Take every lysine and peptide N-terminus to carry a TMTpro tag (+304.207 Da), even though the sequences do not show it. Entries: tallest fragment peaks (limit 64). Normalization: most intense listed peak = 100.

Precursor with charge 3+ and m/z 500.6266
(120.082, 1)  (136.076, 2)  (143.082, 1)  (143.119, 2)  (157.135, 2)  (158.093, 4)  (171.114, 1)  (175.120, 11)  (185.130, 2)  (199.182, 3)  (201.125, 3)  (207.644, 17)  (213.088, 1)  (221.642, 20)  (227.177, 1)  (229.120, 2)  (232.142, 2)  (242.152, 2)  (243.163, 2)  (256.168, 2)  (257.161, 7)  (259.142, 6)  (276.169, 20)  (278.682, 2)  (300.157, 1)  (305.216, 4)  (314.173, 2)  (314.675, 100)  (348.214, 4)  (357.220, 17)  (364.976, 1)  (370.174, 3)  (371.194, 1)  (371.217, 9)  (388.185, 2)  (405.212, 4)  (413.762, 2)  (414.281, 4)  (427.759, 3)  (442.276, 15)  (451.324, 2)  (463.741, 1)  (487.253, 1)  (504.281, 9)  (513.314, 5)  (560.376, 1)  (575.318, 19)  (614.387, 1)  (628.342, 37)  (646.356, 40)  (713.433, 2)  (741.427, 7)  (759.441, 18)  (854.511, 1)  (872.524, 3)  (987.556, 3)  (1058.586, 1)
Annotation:
175.120	y1 +R
276.169	y2 +T
405.212	y3 +E
504.281	y4 +V
575.318	y5 +A
646.356	y6 +A
759.441	y7 +L
872.524	y8 +I
987.556	y9 +D
1058.586	y10 +A
442.276	b1 +H
221.642	b1^2
513.314	b2 +A
257.161	b2^2
628.342	b3 +D
314.675	b3^2
741.427	b4 +I
371.217	b4^2
854.511	b5 +L
427.759	b5^2
158.093	y1-NH3
259.142	y2-NH3
388.185	y3-NH3
487.253	y4-NH3
414.281	a1
713.433	a4
143.082	internal AA
143.119	internal AV-CO
157.135	internal LA-CO
171.114	internal AV
185.130	internal LA
199.182	internal IL-CO
201.125	internal DI-CO
227.177	internal IL
229.120	internal DI
242.152	internal AAV
256.168	internal LAA
300.157	internal ADI
371.194	internal AAVE
305.216	tag ion
Best candidate: HADILAAVETR
Confidence: 0.99
Molecular formula: C59[13C]7H111N17[15N]2O20 | Theoretical neutral mass: 1498.8428 Da | Precursor error: +10.1 ppm | Explained intensity: 86% | Cleavages seen: 10 of 10 | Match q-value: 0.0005 | From protein: F-box only protein 28 (Fbxo28, Q8BIG4) | Residues: 139-149 | Protein's organism: Mus musculus | Observed mass: 1498.858 Da

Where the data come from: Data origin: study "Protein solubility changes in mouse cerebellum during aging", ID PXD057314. Source species: Mus musculus. Sample details: run type: fraction series; material: cerebellum; fraction: 64. Enzymatic digestion was performed using trypsin. The peptide ions were fragmented by HCD; the mass spectrometer was Orbitrap Exploris 480.